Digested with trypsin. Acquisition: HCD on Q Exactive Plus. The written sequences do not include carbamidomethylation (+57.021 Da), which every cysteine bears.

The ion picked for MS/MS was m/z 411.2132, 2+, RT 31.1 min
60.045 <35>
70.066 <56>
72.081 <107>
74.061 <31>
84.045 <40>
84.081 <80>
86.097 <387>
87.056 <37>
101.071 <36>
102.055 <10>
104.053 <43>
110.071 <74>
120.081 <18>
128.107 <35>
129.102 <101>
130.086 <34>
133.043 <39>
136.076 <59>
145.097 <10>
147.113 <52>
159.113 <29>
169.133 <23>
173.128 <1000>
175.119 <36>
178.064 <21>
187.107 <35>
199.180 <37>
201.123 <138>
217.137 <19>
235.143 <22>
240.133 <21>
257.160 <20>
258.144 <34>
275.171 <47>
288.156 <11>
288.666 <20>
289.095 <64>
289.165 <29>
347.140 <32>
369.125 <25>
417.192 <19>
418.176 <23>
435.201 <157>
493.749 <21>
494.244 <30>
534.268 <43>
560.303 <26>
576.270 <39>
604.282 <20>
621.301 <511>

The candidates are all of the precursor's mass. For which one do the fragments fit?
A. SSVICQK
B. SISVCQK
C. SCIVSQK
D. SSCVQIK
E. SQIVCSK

Choice B (SISVCQK).

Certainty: almost certain, 99%
Labelled peaks:
  60.045 a1
  72.081 immonium V
  84.045 immonium Q-NH3
  84.081 immonium K-NH3
  86.097 immonium L/I
  101.071 immonium Q
  129.102 y1-H2O
  130.086 y1-NH3
  133.043 immonium C(cam)
  147.113 y1
  159.113 internal SV-CO
  173.128 a2
  187.107 internal SV
  201.123 b2
  257.160 y2-H2O
  258.144 y2-NH3
  275.171 y2
  288.156 b3
  289.095 internal CQ
  347.140 internal SVC
  417.192 y3-H2O
  418.176 y3-NH3
  435.201 y3
  534.268 y4
  621.301 y5